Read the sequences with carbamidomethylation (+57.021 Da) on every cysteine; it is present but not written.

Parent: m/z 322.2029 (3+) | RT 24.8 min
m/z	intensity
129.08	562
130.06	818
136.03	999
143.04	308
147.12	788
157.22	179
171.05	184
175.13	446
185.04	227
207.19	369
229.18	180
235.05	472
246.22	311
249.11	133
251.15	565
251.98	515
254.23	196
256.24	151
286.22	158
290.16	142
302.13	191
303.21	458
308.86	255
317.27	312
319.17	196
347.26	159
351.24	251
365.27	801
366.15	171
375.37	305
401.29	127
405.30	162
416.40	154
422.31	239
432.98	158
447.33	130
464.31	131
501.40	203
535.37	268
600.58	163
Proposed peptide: LNHVAIAVK 0.99
PTMs: none
Elemental formula: C44H77N13O11
Matched intensity: 34%
Bond coverage: 6 of 8
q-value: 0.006
Taxon: Methylorubrum extorquens
Precursor neutral mass: 963.587 Da
Stretches of unproven order: L1-H3
Peaks accounted for:
m/z 147.12: y(1)
m/z 246.22: y(2)
m/z 317.27: y(3)
m/z 501.40: y(5)
m/z 251.15: y(5)²⁺
m/z 600.58: y(6)
m/z 365.27: b(3)
m/z 464.31: b(4)
m/z 535.37: b(5)
m/z 229.18: y(2)-NH3
m/z 347.26: b(3)-H2O
m/z 351.24: b(7)-H2O²⁺
m/z 366.15: b(3) 13C

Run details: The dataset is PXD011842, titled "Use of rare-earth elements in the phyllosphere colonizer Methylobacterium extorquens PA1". Source species: Methylorubrum extorquens PA1. Conditions of this sample: strain: PA1; material: bacterial cells. The sample was digested using trypsin. Run on Orbitrap Fusion, fragmented with HCD. MS2 resolution: low (0.5 m/z tolerance).